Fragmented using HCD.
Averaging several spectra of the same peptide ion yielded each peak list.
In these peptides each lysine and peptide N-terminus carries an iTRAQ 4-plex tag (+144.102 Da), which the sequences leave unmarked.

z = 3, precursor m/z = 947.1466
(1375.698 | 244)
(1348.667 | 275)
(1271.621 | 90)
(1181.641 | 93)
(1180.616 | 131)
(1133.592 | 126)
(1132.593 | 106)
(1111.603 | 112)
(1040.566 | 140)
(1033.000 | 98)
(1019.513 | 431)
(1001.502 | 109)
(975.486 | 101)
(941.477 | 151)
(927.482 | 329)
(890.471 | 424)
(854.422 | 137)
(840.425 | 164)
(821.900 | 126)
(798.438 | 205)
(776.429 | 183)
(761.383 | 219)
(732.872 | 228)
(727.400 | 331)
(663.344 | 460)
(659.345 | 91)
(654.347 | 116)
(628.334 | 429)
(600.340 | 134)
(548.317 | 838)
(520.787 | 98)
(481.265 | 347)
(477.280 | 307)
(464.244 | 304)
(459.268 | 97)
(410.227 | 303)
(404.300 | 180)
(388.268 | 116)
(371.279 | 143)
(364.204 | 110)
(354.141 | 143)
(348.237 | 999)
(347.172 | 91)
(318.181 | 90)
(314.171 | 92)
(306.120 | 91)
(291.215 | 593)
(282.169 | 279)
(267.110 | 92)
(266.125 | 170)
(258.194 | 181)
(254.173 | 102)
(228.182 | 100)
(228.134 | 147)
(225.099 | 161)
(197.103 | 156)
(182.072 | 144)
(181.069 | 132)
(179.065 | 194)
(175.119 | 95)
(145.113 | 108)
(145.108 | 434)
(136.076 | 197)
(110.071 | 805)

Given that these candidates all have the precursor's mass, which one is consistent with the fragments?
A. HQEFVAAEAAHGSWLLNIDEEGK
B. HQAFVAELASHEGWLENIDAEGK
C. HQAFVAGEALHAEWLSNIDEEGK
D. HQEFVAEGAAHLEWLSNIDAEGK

Which one? B, HQAFVAELASHEGWLENIDAEGK. b and y ions matched: 7 for A, 26 for B, 10 for C and 10 for D.

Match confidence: 0.99
Peak labels:
291.215  y1
348.237  y2
477.280  y3
548.317  y4
663.344  y5
776.429  y6
890.471  y7
1019.513  y8
1132.593  y9
1375.698  y11
282.169  b1
410.227  b2
481.265  b3
628.334  b4
727.400  b5
364.204  b5++
798.438  b6
927.482  b7
464.244  b7++
1040.566  b8
520.787  b8++
1111.603  b9
732.872  b12++
761.383  b13++
854.422  b14++
975.486  b16++
459.268  y3-H2O
1001.502  y8-H2O
197.103  b2-NH3++
1180.616  b10-H2O
659.345  b11-H2O++
254.173  a1
600.340  a4
941.477  prec-NH3+++
225.099  internal SH
228.134  internal NI
267.110  internal HE
314.171  internal AEL
318.181  internal AFV
347.172  internal QAF
354.141  internal SHE
110.071  immonium H
145.108  whole tag
1133.592  y9 isotope